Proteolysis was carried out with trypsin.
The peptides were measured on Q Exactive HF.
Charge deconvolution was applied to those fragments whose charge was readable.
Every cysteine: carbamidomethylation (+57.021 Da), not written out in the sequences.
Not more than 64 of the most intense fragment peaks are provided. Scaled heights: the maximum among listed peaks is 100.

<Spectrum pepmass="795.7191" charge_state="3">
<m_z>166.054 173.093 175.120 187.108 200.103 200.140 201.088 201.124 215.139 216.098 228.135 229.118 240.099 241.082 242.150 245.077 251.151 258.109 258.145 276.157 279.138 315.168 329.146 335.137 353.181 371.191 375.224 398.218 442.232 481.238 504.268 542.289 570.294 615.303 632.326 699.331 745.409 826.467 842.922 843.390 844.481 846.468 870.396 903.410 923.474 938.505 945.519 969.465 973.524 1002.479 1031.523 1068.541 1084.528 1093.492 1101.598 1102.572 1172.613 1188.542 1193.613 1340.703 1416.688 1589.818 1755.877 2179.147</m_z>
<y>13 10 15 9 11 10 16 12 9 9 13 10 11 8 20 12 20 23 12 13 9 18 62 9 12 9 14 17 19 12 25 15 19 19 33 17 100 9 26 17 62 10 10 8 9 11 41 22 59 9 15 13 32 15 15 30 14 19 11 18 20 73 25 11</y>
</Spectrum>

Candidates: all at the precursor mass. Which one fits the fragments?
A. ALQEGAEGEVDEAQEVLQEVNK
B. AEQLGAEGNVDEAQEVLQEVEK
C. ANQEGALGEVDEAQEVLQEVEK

B, sequence AEQLGAEGNVDEAQEVLQEVEK. b and y ion matches: 3 for A, 16 for B and 12 for C.

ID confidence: 0.99
Marked peaks:
173.093,a2
200.103,int(AQ)
201.088,b2
201.124,int(EV-CO)
229.118,int(EV)
240.099,int(EQ-H2O)
242.150,int(QL)
245.077,int(DE)
258.109,int(EQ)
258.145,y2-H2O
276.157,y2
329.146,b3
353.181,int(EQL-H2O)
371.191,int(EQL)
375.224,y3
442.232,b4
481.238,b5-H2O
504.268,y4
542.289,y9-H2O^2
570.294,b6
615.303,y5-NH3
632.326,y5
699.331,b7
745.409,y6
826.467,y7-H2O
844.481,y7
870.396,b9
969.465,b10
973.524,y8
1084.528,y20-NH3^2
1172.613,y10
1416.688,y12